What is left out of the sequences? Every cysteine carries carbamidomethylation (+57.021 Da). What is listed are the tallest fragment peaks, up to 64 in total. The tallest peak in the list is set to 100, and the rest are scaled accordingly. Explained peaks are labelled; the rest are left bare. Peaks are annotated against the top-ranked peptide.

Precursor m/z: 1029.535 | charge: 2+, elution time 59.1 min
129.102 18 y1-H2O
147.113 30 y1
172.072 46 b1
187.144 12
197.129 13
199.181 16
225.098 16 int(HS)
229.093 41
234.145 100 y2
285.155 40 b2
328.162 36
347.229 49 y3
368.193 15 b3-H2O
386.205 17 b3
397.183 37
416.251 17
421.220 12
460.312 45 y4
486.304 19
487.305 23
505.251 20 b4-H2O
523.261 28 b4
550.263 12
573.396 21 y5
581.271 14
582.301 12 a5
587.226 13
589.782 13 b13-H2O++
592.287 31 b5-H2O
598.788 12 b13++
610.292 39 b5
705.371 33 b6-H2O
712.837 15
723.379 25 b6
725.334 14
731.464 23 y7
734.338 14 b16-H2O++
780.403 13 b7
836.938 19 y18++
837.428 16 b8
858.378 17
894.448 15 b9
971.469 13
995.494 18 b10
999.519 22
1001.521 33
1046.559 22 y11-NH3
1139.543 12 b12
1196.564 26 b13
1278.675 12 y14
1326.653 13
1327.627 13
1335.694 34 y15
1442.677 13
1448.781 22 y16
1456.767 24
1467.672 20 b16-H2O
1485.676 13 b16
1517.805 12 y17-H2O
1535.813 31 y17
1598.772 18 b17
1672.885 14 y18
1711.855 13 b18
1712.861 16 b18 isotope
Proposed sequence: (carb)-QLTHSLGGGTGSGMGTLLISK (toss-up); (carb)-QLTHSLGGGTGSGMGTLLLSK (toss-up)
The I/L forms fit the peaks equally well.

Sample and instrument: Sample from Homo sapiens. Conditions of this sample: clinical group: histologically normal; time: adult; material: CD4+ T cells; extract: basic reversed-phase peptide fractionation; method: basic reversed-phase fractionation, LTQ Orbitrap Elite; fraction: 13. Spectra were acquired by HCD fragmentation.